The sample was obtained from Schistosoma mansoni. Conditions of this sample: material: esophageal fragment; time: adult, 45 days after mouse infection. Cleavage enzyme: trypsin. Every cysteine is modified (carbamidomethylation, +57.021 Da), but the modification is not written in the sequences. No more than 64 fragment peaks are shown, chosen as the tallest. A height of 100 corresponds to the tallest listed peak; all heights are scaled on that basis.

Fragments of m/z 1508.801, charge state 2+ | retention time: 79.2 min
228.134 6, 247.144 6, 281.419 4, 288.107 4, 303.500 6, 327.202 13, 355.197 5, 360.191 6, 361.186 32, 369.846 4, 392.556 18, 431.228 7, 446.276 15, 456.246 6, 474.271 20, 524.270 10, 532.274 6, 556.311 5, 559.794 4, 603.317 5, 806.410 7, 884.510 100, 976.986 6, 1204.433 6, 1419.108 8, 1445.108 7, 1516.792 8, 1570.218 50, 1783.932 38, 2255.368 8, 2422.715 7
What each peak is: 884.510 (y8), 1516.792 (y14), 247.144 (b2 +FV), 361.186 (b3 +N), 474.271 (b4 +I), 556.311 (b5-NH3), 446.276 (a4), 228.134 (int(NI)), 327.202 (int(VNI)), 360.191 (int(PVY)), 431.228 (int(PVYA)), 456.246 (int(NIVE)), 524.270 (int(PPLTD)), 532.274 (int(PVYAT))
First choice: FVNIVEPVYATPAVGLTMETPPLTDITK
Conf.: 0.60
Runners-up: something else, 0.40
Neutral mass: 3015.587 Da